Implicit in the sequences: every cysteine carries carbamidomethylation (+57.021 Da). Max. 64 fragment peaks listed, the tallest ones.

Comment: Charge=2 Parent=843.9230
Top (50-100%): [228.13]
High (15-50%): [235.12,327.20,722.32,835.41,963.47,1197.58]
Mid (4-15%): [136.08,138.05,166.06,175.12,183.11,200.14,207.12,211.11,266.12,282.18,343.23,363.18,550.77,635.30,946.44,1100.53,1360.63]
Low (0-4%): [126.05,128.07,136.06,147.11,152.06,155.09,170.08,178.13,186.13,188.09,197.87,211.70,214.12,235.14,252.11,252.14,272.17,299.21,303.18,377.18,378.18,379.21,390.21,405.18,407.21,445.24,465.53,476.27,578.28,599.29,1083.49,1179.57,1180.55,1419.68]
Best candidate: LNVYPHQLSGGMSQR [99%]
Modifications: none
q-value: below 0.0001
Species: Proteus mirabilis
Residues whose order the peaks leave open: L1-N2, G11-M12
Ions assigned: imm. Y 136.08, y1 175.12, internal NV-CO 186.13, a2 200.14, internal PH-CO 207.12, b2-NH3 211.11, internal NV 214.12, b2 228.13, internal PH 235.12, internal HQ 266.12, a3 299.21, y2 303.18, b3 327.20, internal PHQ 363.18, internal NVY 377.18, internal HQL 379.21, y3 390.21, y10++ 550.77, y5 578.28, y11++ 599.29, y6 635.30, y7 722.32, y8 835.41, y9-NH3 946.44, y9 963.47, y10 1100.53, y11-H2O 1179.57, y11-NH3 1180.55, y11 1197.58

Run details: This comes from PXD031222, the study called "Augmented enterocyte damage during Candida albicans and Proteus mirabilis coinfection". The study covers Candida albicans and Proteus mirabilis HI4320. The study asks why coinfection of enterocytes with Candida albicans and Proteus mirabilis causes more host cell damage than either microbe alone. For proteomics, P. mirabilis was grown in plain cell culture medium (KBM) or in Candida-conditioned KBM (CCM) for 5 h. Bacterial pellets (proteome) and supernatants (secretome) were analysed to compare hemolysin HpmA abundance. Recorded for this sample: strain: HI4320; medium: KBM cell culture medium; treatment: none (unconditioned medium); time: 5 h. enzyme=trypsin. Recorded on Q Exactive HF.